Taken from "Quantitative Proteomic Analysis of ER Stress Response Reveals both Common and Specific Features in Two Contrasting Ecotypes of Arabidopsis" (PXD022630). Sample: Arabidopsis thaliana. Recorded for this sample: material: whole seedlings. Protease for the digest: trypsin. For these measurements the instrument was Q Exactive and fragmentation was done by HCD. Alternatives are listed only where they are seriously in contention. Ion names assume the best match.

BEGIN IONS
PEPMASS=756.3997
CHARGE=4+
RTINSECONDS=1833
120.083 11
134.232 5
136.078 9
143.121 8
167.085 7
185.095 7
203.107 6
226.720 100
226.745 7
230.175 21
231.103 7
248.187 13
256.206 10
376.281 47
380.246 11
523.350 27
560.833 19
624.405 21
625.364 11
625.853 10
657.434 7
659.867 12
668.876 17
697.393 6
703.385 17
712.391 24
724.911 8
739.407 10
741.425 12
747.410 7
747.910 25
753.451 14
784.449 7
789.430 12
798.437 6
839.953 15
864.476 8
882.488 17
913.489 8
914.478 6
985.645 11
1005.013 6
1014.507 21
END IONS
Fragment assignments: y1 376.281, y2 523.350, y3 624.405, y4 753.451, y5 882.488, b3++ 380.246, b6++ 560.833, b7++ 625.364, b8++ 668.876, b9++ 712.391, b10++ 747.910, b11++ 798.437, b13++ 913.489, b15++ 1014.507, y5-H2O 864.476, b8-H2O++ 659.867, b9-H2O++ 703.385, b10-NH3++ 739.407, b11-H2O++ 789.430, b12-H2O++ 839.953, int(TT-H2O) 185.095, int(TT) 203.107, int(TE) 231.103, Imm-F 120.083, intact tag 230.175
First choice: [TMT6plex]-K[TMT6plex]GDFVDESSATTESDLEETFK[TMT6plex]
Conf.: 55%
Could also be: [TMT6plex]-K[TMT6plex]GDFVDESSATTESDIEETFK[TMT6plex], 40%
These differ only by I and L, which have the same mass.
Observed mass: 3021.570 Da